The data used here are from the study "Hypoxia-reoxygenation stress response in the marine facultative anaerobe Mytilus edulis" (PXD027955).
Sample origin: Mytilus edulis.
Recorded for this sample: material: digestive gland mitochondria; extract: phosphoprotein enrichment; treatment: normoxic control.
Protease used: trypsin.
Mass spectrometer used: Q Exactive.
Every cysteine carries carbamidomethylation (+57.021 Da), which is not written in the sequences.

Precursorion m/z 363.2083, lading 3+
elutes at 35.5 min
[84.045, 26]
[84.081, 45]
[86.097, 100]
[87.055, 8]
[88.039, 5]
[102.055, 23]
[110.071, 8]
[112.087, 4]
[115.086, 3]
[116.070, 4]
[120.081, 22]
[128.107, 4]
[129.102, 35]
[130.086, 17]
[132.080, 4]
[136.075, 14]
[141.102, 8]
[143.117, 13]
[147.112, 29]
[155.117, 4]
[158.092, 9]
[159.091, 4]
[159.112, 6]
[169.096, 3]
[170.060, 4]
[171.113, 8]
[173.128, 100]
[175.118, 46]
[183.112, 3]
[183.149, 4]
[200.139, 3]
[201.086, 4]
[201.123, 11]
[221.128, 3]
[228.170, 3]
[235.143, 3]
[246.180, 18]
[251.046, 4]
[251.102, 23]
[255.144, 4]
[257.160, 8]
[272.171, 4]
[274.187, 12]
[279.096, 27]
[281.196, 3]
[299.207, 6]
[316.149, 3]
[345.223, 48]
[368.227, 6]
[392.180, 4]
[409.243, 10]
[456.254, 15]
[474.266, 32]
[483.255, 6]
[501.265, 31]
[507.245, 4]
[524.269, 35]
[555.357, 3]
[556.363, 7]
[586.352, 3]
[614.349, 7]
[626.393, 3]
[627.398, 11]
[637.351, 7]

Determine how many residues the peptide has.
Peptide length = 10 residues.

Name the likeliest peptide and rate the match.
KAVSDLEAVR (0.99)

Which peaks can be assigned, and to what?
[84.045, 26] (immonium E-H2O)
[84.081, 45] (immonium K-NH3)
[86.097, 100] (immonium L/I)
[87.055, 8] (unknown)
[88.039, 5] (immonium D)
[102.055, 23] (immonium E)
[110.071, 8] (unknown)
[112.087, 4] (immonium R-NH3)
[115.086, 3] (unknown)
[116.070, 4] (unknown)
[120.081, 22] (unknown)
[128.107, 4] (unknown)
[129.102, 35] (unknown)
[130.086, 17] (unknown)
[132.080, 4] (unknown)
[136.075, 14] (unknown)
[141.102, 8] (b3-H2O 2+)
[143.117, 13] (unknown)
[147.112, 29] (unknown)
[155.117, 4] (unknown)
[158.092, 9] (y1-NH3)
[159.091, 4] (unknown)
[159.112, 6] (unknown)
[169.096, 3] (unknown)
[170.060, 4] (unknown)
[171.113, 8] (unknown)
[173.128, 100] (unknown)
[175.118, 46] (y1)
[183.112, 3] (b2-NH3)
[183.149, 4] (unknown)
[200.139, 3] (b2)
[201.086, 4] (unknown)
[201.123, 11] (unknown)
[221.128, 3] (unknown)
[228.170, 3] (unknown)
[235.143, 3] (unknown)
[246.180, 18] (unknown)
[251.046, 4] (unknown)
[251.102, 23] (unknown)
[255.144, 4] (unknown)
[257.160, 8] (y2-NH3)
[272.171, 4] (unknown)
[274.187, 12] (y2)
[279.096, 27] (unknown)
[281.196, 3] (b3-H2O)
[299.207, 6] (b3)
[316.149, 3] (int SDL)
[345.223, 48] (y3)
[368.227, 6] (b4-H2O)
[392.180, 4] (unknown)
[409.243, 10] (unknown)
[456.254, 15] (y4-H2O)
[474.266, 32] (y4)
[483.255, 6] (b5-H2O)
[501.265, 31] (b5)
[507.245, 4] (unknown)
[524.269, 35] (unknown)
[555.357, 3] (unknown)
[556.363, 7] (unknown)
[586.352, 3] (a6)
[614.349, 7] (b6)
[626.393, 3] (unknown)
[627.398, 11] (unknown)
[637.351, 7] (unknown)